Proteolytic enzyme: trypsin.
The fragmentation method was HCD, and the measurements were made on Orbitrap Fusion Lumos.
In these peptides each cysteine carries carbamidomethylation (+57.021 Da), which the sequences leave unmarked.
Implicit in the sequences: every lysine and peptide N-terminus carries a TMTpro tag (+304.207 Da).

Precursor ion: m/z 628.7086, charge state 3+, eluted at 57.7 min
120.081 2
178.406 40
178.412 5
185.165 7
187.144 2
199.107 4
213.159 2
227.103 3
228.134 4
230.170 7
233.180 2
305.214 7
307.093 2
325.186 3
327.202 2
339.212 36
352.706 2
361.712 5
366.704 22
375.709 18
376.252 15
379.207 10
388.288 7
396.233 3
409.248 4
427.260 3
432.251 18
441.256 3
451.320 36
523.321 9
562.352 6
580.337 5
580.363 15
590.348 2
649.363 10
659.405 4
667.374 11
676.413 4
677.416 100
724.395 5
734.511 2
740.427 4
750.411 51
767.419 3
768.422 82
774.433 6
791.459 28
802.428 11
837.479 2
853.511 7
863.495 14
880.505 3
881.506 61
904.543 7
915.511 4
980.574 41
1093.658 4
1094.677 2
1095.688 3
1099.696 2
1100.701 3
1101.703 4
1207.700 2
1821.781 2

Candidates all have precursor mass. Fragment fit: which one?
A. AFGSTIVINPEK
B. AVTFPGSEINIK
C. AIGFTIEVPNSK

Answer: A
b and y ions matched in the spectrum: 16 for A, 2 for B and 2 for C.

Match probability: 99%
Fragment annotation: 677.416 is y3; 768.422 is b5; 881.506 is b6; 750.411 is b5-H2O; 980.574 is b7; 451.320 is y1; 339.212 is y3++; 791.459 is y4; 376.252 is b1; 580.363 is y2; 863.495 is b6-H2O; 667.374 is b4; 649.363 is b4-H2O; 523.321 is b2; 305.214 is cleaved tag; 904.543 is y5; 853.511 is a6; 185.165 is int(IV-CO); 562.352 is y2-H2O; 774.433 is y4-NH3; 580.337 is b3; 1093.658 is b8; 228.134 is int(IN); 199.107 is int(PE-CO); 659.405 is y3-H2O; 740.427 is a5; 325.186 is int(INP); 227.103 is int(PE); 396.233 is y4++; 120.081 is immonium F; 1207.700 is b9; 327.202 is int(VIN); 213.159 is int(IV)